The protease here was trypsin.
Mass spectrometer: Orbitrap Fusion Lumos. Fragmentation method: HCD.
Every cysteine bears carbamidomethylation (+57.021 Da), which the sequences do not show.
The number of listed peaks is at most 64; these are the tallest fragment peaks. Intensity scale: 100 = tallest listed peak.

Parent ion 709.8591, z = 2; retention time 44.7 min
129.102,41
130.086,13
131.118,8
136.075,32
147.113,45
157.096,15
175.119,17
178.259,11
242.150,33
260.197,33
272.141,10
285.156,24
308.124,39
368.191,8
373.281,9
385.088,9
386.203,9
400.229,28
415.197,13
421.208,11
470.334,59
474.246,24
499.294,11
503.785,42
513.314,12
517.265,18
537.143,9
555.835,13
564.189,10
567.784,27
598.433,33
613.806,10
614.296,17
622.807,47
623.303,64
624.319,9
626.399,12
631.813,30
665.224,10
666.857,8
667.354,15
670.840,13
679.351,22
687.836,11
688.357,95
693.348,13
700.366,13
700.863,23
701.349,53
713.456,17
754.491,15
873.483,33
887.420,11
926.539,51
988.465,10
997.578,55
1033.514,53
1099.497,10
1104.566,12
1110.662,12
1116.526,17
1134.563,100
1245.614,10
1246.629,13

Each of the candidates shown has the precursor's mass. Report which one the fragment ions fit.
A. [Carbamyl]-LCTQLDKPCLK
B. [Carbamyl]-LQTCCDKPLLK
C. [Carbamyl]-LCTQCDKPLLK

The answer is [Carbamyl]-LQTCCDKPLLK, option B.

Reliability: good
Fragment ions: 129.10 a1, 130.09 y1-NH3, 147.11 y1, 157.10 b1, 260.20 y2, 285.16 b2, 368.19 b3-H2O, 373.28 y3, 386.20 b3, 470.33 y4, 517.27 y8++, 537.14 int TCCD, 564.19 int CCDK, 567.78 y9++, 598.43 y5, 622.81 y10-H2O++, 623.30 y10-NH3++, 631.81 y10++, 700.86 p-H2O++, 701.35 p-NH3++, 713.46 y6, 873.48 y7, 1033.51 y8, 1134.56 y9